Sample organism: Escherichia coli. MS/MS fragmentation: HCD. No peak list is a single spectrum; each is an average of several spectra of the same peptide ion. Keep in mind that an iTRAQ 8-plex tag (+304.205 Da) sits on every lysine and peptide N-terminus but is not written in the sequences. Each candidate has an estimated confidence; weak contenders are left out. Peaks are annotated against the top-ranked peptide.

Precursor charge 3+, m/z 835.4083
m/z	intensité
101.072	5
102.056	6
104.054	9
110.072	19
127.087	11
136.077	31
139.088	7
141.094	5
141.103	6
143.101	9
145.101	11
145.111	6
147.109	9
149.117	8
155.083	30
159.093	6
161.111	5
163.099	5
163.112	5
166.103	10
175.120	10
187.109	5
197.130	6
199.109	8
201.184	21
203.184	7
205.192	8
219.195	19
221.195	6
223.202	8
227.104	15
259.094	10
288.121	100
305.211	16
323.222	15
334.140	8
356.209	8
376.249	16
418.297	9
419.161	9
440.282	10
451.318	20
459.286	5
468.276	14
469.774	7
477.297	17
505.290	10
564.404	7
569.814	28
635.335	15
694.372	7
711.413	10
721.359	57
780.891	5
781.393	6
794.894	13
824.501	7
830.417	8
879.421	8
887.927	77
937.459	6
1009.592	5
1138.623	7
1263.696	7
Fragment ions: E immonium (102.056), M immonium (104.054), H immonium (110.072), int(PG-CO) (127.087), int(PG) (155.083), int(TP) (199.109), y3 (288.121), whole tag (305.211), int(DFA) (334.140), b4(2+) (356.209), b1 (376.249), y4 (419.161), b2-H2O (459.286), b6(2+) (469.774), b2 (477.297), b7(2+) (505.290), b8(2+) (569.814), b9(2+) (635.335), b4 (711.413), b11(2+) (721.359), b12(2+) (794.894), b5 (824.501), b13(2+) (830.417), b14-NH3(2+) (879.421), b14(2+) (887.927), b15(2+) (937.459), b8 (1138.623)
Assignment: ATPHINAEMGDFADVVLMPGD [very strong, 99%]
Molecular formula: C102[13C]7H170N27[15N]O35S2 | Calculated mass: 2503.2030 Da | Cleavages seen: 15 of 20 | Species: Escherichia coli | Order not shown by the fragments: P3-H4, G10-D11, V16-L17, P19-D21